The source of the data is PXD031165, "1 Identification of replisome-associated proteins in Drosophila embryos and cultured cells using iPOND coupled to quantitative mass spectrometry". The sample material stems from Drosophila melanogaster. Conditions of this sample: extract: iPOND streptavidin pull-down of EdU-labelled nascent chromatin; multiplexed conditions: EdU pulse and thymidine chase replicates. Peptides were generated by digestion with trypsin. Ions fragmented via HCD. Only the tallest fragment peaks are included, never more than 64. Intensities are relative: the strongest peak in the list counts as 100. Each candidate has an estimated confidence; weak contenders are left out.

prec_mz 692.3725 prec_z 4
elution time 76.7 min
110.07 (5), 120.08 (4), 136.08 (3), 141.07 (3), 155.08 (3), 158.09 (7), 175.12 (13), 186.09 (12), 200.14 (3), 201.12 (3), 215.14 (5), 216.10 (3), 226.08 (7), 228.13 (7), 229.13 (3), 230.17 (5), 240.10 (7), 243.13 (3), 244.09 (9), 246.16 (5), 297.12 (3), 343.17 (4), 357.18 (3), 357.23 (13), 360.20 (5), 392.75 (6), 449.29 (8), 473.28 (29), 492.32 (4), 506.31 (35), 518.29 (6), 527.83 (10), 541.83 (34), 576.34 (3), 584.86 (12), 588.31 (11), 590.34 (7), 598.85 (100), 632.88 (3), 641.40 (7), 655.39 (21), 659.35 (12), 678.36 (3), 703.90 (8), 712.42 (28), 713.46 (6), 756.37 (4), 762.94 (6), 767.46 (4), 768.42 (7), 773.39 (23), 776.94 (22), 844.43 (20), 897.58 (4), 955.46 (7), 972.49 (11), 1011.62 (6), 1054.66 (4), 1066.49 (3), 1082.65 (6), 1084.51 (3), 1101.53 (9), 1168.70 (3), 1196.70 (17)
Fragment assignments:
158.09 → y1-17
175.12 → y1
186.09 → int. NA
200.14 → int. LN-28
215.14 → int. EL-28
216.10 → int. NE-28
226.08 → int. NE-18
228.13 → int. LN
229.13 → y2-17
230.17 → whole tag
243.13 → int. EL
244.09 → int. NE
246.16 → y2
343.17 → y3-17
357.18 → int. INE
357.23 → b4^2+
360.20 → y3
392.75 → b5^2+
449.29 → b6^2+
473.28 → y4
506.31 → b7^2+
541.83 → b8^2+
588.31 → y5
590.34 → b9-17^2+
598.85 → b9^2+
655.39 → b10^2+
659.35 → y6
703.90 → b11-17^2+
712.42 → b11^2+
713.46 → b4
756.37 → y7-17
767.46 → b5-17
768.42 → b12-17^2+
773.39 → y7
776.94 → b12^2+
844.43 → y8
897.58 → b6
955.46 → y9-17
972.49 → y9
1011.62 → b7
1054.66 → a8
1082.65 → b8
1084.51 → y10-17
1101.53 → y10
1168.70 → a9
1196.70 → b9
Best candidate: [TMT6plex]-VRIDALNANINELEQANADLNAR (prob. 99%)
Precursor error: -0.5 ppm
Intensity explained: 87%
Bonds covered: 19 of 22
Neutral mass: 2765.461 Da
Stretches of unproven order: V1-D4